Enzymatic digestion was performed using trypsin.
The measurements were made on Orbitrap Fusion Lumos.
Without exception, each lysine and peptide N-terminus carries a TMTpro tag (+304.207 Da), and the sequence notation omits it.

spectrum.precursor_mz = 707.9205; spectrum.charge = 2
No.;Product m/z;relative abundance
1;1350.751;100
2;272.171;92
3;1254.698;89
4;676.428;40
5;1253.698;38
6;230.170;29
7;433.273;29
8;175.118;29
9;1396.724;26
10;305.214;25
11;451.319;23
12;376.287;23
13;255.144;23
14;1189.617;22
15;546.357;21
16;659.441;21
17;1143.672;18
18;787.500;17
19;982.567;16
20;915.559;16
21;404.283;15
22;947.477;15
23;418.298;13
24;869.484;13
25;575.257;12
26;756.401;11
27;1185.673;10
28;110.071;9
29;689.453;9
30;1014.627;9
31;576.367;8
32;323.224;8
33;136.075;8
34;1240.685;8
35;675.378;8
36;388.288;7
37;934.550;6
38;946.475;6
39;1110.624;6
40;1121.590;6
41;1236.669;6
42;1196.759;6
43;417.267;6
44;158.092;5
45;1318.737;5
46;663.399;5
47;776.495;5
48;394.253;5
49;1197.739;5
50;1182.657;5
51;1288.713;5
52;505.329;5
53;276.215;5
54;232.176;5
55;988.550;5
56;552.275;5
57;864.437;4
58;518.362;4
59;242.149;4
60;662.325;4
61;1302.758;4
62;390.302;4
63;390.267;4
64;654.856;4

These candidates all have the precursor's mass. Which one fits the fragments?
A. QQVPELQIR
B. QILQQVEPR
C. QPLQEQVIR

Which one? B, QILQQVEPR.

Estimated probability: 0.99
Ions assigned: y2+ = 272.171, b1+ = 433.273, y1+ = 175.118, whole tag = 305.214, y2-NH3+ = 255.144, b2+ = 546.357, b3+ = 659.441, b7+ = 1143.672, b4+ = 787.500, y8+ = 982.567, b5+ = 915.559, y7+ = 869.484, y6+ = 756.401, b6+ = 1014.627, y1-NH3+ = 158.092, a2+ = 518.362